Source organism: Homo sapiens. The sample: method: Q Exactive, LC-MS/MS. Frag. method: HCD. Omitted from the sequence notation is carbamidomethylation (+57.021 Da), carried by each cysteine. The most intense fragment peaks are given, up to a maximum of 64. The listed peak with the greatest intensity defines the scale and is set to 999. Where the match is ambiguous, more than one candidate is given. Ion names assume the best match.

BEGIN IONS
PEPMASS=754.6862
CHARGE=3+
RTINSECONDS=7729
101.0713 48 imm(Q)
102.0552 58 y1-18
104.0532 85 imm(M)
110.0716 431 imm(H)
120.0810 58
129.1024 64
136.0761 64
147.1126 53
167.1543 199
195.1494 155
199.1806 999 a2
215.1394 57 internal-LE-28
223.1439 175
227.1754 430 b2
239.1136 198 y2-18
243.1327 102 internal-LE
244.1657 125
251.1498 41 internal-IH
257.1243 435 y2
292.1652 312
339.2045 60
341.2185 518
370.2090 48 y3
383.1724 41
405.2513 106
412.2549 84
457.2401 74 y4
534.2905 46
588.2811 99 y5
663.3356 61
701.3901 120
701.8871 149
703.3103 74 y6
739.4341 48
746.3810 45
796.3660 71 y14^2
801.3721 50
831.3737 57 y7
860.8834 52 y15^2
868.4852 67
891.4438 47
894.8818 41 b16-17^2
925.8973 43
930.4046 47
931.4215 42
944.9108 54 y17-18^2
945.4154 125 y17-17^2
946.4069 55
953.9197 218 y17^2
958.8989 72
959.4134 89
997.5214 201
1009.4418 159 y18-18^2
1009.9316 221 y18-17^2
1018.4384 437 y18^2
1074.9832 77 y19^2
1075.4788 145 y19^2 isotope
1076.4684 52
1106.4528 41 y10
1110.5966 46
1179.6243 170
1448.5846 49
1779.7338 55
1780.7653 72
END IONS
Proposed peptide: LLEGEESRLESGMQN[+0.9840]MSIHT
Posterior probability: 95%
Monoisotopic mass: 2261.0304 Da; Mass error: +2.8 ppm; Bond coverage: 12 of 19; Taxon: Homo sapiens; Neutral mass: 2261.037 Da